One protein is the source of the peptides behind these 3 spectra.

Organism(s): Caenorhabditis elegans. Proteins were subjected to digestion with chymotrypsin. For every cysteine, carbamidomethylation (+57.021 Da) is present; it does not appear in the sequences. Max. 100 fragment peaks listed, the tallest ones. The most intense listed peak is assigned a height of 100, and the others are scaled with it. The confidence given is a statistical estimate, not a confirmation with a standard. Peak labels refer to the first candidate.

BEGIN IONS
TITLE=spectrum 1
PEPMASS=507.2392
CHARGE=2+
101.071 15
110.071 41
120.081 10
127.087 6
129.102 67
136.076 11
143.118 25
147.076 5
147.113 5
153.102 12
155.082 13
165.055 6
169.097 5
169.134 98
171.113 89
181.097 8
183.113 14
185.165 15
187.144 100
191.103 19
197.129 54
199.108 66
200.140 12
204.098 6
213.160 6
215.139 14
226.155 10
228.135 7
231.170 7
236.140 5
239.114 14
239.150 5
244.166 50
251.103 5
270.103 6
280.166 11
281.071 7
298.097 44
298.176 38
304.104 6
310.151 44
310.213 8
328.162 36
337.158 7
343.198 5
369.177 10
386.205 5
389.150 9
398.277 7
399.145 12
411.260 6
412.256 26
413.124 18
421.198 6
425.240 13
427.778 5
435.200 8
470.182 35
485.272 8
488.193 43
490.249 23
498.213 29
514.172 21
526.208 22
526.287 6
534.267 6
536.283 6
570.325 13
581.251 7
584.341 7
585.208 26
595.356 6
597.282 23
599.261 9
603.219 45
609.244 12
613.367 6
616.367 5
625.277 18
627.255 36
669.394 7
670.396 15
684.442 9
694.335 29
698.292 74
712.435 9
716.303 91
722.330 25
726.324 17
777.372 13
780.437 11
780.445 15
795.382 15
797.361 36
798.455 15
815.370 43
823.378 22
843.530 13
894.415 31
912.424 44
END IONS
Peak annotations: y2+ at 191.103; y3+ at 328.162; y4+ at 488.193; y5+ at 603.219; y6+ at 716.303; y7+ at 815.370; y8+ at 912.424; b2+ at 199.108; b3+ at 298.176; b4+ at 411.260; b5+ at 526.287; b7+ at 823.378; y3-H2O+ at 310.151; y4-H2O+ at 470.182; y5-H2O+ at 585.208; y6-H2O+ at 698.292; y7-H2O+ at 797.361; y8-H2O+ at 894.415; b2-H2O+ at 181.097; b3-H2O+ at 280.166; a2+ at 171.113; a7+ at 795.382; internal PV-CO at 169.134; internal VL-CO at 185.165; internal PV at 197.129; internal VL at 213.160; internal HT at 239.114; internal CH-CO at 270.103; internal CH at 298.097; internal PVL at 310.213; internal LDC at 389.150; internal CHT at 399.145; internal DCH at 413.124; internal PVLD at 425.240; internal DCHT at 514.172; internal LDCH at 526.208; internal PVLDCH at 722.330; immonium H at 110.071
First choice: TPVLDCHTA [0.99]

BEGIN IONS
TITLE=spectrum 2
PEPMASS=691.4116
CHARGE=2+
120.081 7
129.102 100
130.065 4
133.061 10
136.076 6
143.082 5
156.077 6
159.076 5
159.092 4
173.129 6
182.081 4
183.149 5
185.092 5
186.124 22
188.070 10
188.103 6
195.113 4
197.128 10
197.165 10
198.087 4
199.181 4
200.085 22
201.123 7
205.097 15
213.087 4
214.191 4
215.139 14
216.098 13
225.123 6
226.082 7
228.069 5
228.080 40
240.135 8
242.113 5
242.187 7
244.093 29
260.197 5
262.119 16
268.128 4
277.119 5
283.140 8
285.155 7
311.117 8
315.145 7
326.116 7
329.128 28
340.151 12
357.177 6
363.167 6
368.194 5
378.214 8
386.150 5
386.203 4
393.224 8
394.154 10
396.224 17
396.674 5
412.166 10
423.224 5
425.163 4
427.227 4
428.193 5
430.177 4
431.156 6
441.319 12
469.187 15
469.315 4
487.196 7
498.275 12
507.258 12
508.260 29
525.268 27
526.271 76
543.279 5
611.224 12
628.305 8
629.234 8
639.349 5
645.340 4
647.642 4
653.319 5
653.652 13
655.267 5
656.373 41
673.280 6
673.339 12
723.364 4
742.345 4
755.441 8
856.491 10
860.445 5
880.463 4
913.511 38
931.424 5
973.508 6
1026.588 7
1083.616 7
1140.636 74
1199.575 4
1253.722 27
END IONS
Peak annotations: y6+ at 656.373; y7+ at 755.441; y8+ at 856.491; y9+ at 913.511; y10+ at 1026.588; y11+ at 1083.616; y12+ at 1140.636; y13+ at 1253.722; b2+ at 242.187; b5+ at 469.315; y3-NH3+ at 386.203; y6-NH3+ at 639.349; a2+ at 214.191; a5+ at 441.319; internal GGIG at 285.155
First choice: KIGGIGTVPVGRVE [0.99]

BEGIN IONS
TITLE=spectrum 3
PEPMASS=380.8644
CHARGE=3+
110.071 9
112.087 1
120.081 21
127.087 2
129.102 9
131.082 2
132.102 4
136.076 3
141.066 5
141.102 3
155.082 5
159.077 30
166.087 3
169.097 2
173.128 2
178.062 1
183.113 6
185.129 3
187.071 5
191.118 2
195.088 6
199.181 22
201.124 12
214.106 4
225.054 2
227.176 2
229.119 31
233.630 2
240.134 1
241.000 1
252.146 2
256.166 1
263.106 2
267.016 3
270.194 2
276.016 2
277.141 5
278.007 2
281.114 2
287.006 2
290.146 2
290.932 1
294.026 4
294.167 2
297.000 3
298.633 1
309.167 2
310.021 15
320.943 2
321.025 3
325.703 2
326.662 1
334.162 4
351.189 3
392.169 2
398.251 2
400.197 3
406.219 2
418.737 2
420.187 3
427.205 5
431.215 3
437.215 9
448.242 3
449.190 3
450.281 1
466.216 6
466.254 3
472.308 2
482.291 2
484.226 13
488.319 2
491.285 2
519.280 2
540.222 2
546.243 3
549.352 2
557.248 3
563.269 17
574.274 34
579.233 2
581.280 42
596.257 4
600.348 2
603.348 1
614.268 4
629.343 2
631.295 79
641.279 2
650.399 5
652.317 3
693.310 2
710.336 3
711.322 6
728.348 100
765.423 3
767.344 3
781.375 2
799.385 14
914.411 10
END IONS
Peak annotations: y1+ at 166.087; y2+ at 281.114; y3+ at 437.215; y4+ at 574.274; y5+ at 631.295; y6+ at 728.348; y7+ at 799.385; y7++ at 400.197; y8+ at 914.411; b2+ at 227.176; y2-H2O+ at 263.106; y3-NH3+ at 420.187; y4-NH3+ at 557.248; y5-NH3+ at 614.268; y6-H2O+ at 710.336; y6-NH3+ at 711.322; y7-H2O+ at 781.375; a2+ at 199.181; internal PG-CO at 127.087; internal AP-CO at 141.102; internal PG at 155.082; internal DA-CO at 159.077; internal AP at 169.097; internal DA at 187.071; internal GH at 195.088; internal ID-CO at 201.124; internal ID at 229.119; internal HR at 294.167; internal GHR at 351.189; internal PGHR at 448.242; internal GHRD at 466.216; internal PGHRD at 563.269; immonium H at 110.071; immonium R-NH3 at 112.087; immonium F at 120.081
First choice: IIDAPGHRDF [0.99]

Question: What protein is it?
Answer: Elongation factor 1-alpha (eef-1A.1, P53013).

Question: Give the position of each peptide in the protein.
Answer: IIDAPGHRDF (89-98), KIGGIGTVPVGRVE (255-268), TPVLDCHTA (358-366).

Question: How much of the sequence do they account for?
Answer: Coverage = 33/463 residues = 7%.